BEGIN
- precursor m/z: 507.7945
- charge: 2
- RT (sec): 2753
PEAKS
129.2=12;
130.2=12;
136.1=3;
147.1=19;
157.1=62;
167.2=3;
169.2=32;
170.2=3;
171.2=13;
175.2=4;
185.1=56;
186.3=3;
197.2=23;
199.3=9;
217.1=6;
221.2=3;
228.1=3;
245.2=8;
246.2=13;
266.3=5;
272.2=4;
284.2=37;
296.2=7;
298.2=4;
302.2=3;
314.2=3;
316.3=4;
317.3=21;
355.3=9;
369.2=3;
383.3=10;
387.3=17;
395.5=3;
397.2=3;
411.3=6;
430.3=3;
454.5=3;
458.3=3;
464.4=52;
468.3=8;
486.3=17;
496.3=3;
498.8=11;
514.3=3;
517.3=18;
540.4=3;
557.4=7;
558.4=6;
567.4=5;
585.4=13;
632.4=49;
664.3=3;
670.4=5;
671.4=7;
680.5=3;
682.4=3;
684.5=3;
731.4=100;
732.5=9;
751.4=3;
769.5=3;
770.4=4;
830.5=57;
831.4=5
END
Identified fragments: y1-H2O 129.2, y1 147.1, a2 157.1, b2-H2O 167.2, b2 185.1, y2 246.2, b3-H2O 266.3, b3 284.2, y3 317.3, a4 355.3, b4 383.3, y4 430.3, y9++ 464.4, precursor-H2O++ 498.8, y5 517.3, b6-H2O 567.4, b6 585.4, y6 632.4, a7 670.4, y7 731.4, y7 isotope 732.5, b8-H2O 751.4, b8 769.5, y8 830.5, y8 isotope 831.4
Top hit: SPVVDSIAVK
Estimated confidence: confident, 99%
PTMs: none
Elemental formula: C45H79N11O15
Monoisotopic mass: 1013.5757 Da
Error: -1.2 ppm
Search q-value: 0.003
Observed mass: 1013.574 Da
Residues the ladder does not order: none

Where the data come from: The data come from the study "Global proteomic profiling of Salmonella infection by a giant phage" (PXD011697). Taxon: Salmonella phage SPN3US. Sample conditions: material: cells; medium: M9CA medium with glucose. The protease used was trypsin. Spectra from Orbitrap Fusion Lumos. MS2 resolution: low (0.5 m/z tolerance).